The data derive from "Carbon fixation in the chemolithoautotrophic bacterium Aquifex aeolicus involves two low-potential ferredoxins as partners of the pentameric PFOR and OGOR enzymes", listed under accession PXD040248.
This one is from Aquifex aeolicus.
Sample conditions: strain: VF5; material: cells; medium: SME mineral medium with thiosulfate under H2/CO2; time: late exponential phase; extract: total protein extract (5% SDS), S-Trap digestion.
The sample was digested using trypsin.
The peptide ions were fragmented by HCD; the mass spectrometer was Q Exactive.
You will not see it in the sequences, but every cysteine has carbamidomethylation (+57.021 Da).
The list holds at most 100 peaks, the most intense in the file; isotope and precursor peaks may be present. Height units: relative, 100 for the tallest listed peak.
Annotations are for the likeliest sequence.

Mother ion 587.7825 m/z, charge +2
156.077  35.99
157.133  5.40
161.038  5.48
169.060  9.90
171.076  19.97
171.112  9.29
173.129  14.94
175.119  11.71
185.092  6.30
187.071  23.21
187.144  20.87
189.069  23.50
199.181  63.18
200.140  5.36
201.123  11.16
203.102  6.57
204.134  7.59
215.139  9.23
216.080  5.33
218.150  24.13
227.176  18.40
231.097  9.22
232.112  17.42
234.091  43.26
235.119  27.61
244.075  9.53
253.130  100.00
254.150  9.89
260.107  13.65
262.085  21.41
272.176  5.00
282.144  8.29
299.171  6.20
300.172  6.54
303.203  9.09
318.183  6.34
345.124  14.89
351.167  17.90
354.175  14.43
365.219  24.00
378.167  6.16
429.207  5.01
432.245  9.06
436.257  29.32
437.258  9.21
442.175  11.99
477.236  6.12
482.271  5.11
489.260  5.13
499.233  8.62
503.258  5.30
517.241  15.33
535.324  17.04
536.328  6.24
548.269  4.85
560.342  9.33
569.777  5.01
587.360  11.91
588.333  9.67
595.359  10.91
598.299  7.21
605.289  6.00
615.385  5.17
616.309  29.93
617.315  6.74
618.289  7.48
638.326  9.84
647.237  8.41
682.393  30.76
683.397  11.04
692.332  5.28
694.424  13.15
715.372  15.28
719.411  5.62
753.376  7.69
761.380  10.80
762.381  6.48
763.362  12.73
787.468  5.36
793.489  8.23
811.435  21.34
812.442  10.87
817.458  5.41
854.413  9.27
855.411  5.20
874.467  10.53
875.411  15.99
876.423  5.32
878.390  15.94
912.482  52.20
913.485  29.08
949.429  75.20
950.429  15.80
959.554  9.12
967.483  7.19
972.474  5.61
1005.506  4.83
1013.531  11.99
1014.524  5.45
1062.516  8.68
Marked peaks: 156.077 = y1 +H; 253.130 = y2 +P; 354.175 = y3 +T; 517.241 = y4 +Y; 616.309 = y5 +V; 715.372 = y6 +V; 875.411 = y7 +C; 187.071 = b2 +EG; 235.119 = y2-H2O; 499.233 = y4-H2O; 598.299 = y5-H2O; 429.207 = y7-H2O²⁺; 169.060 = b2-H2O; 282.144 = b3-H2O; 442.175 = b4-H2O; 617.315 = y5 M+1
What it could be:
1. EGICVVYTPH | 0.99
Modifications: only the fixed ones
Formula: C52H79N13O16S
Calculated mass: 1173.5488 Da
Explained intensity: 23%
Cleavages seen: 8 of 9
From protein: YjbQ family protein (aq_1965, O67777)
Protein's organism: Aquifex aeolicus